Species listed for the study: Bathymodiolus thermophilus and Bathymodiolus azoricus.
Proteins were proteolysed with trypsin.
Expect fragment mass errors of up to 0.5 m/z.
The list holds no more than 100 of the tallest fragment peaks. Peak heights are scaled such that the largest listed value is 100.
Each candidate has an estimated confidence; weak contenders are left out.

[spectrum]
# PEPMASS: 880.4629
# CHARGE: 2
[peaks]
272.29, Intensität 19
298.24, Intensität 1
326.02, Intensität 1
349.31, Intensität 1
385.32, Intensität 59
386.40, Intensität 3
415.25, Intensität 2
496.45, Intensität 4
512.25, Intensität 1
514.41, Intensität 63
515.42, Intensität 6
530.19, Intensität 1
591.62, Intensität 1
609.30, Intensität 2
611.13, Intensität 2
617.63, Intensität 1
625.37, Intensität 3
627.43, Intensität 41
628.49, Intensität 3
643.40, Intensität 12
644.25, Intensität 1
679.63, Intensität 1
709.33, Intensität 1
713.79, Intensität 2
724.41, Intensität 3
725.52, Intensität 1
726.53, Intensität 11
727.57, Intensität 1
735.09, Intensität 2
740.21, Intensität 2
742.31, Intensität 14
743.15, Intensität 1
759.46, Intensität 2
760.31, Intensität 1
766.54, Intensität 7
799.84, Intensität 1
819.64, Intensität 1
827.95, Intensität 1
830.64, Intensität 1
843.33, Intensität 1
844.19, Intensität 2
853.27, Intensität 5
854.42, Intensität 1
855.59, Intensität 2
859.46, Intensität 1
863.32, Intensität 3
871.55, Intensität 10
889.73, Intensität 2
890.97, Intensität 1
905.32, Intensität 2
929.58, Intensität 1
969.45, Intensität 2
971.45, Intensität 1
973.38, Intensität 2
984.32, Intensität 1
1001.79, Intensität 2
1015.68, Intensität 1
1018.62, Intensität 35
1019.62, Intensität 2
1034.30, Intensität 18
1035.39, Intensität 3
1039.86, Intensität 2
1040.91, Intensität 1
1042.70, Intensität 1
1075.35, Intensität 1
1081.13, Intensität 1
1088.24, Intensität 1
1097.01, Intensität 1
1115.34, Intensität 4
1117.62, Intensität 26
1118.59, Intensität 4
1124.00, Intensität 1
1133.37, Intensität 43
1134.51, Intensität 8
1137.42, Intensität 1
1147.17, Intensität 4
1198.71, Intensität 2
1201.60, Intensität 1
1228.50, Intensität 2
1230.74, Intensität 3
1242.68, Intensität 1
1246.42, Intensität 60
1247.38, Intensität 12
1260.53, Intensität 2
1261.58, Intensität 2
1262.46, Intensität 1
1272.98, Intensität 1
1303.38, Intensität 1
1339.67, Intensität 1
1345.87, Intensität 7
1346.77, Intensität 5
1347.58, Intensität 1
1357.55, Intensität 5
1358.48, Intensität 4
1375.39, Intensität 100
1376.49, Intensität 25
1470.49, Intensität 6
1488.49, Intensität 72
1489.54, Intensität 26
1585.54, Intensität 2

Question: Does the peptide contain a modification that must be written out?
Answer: None to report.

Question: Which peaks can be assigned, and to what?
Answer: 272.29: y2 +PR, 385.32: y3 +L, 514.41: y4 +E, 627.43: y5 +L, 726.53: y6 +V, 1018.62: y8 +EY, 1117.62: y9 +V, 1230.74: y10 +I, 1345.87: y11 +D, 766.54: y13++ +GE, 415.25: b4, 643.40: b6 +DI, 742.31: b7 +V, 1034.30: b9 +EY, 1133.37: b10 +V, 1246.42: b11 +L, 496.45: y4-H2O, 609.30: y5-H2O, 625.37: b6-H2O, 724.41: b7-H2O, 853.27: b8-H2O, 1228.50: b11-H2O, 1357.55: b12-H2O, 386.40: y3 iso1, 515.42: y4 iso1, 628.49: y5 iso1, 644.25: b6 iso1, 725.52: b7-H2O iso1, 727.57: y6 iso1, 743.15: b7 iso1, 854.42: b8-H2O iso1, 1019.62: y8 iso1, 1035.39: b9 iso1, 1118.59: y9 iso1, 1134.51: b10 iso1, 1247.38: b11 iso1, 1346.77: y11 iso1, 1358.48: b12-H2O iso1

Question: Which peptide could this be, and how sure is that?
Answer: DIGEDIVEYVLELPR, 99%

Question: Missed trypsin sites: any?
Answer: No missed cleavages.

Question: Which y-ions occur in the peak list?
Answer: y2, y3, y4, y5, y6, y8, y9, y10, y11 and y13.